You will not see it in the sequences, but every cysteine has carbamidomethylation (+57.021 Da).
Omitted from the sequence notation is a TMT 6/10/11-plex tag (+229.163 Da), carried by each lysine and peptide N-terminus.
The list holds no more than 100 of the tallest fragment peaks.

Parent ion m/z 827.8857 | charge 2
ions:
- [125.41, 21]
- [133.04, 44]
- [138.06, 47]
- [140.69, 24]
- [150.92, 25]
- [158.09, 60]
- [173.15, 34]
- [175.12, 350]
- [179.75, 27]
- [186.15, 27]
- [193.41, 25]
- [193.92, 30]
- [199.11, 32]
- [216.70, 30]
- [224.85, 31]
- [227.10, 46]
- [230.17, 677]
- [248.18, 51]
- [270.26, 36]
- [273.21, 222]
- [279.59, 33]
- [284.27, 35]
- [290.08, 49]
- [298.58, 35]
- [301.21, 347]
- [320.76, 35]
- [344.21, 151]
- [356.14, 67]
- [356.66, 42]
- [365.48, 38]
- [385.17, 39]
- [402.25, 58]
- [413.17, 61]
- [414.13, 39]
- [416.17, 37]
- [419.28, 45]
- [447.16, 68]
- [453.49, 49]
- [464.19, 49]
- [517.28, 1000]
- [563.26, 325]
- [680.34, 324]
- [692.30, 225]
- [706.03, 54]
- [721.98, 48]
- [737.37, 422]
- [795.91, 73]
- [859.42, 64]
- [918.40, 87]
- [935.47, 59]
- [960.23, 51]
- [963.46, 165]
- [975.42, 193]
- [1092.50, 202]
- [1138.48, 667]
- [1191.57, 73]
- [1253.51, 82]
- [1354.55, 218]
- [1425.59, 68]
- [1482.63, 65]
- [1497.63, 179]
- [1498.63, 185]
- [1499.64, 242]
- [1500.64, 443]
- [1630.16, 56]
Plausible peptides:
1. ATDYGPEEVCER (0.99)
Error: +3.7 ppm
Bonds covered: 9 of 11
Source protein: TSC22 domain family protein 2 (TSC22D2, O75157)
Observed mass: 1653.757 Da
Assigned peaks: {"y1+": 175.12, "y3+": 464.19, "y4+": 563.26, "y5+": 692.30, "y7+": 918.40, "y8+": 975.42, "y9+": 1138.48, "y10+": 1253.51, "y11+": 1354.55, "b1+": 301.21, "b2+": 402.25, "b3+": 517.28, "b4+": 680.34, "b5+": 737.37, "b7+": 963.46, "b8+": 1092.50, "b9+": 1191.57, "y1-NH3+": 158.09, "y3-NH3+": 447.16, "a1+": 273.21, "a7+": 935.47, "internal PE-CO": 199.11, "internal PE": 227.10, "internal CE": 290.08, "internal PEE": 356.14, "internal GPEE": 413.17, "immonium C(cam)": 133.04, "cleaved tag": 230.17}

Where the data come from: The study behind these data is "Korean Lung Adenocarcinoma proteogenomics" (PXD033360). Organism: Homo sapiens. Sample conditions: material: lung tissue; clinical group: never-smoker lung adenocarcinoma without EGFR or ALK alteration; extract: tryptic peptides, high-pH reversed-phase fraction, global proteome; fraction: 22. Proteolytic enzyme: trypsin. Spectra from Q Exactive, fragmentation method HCD.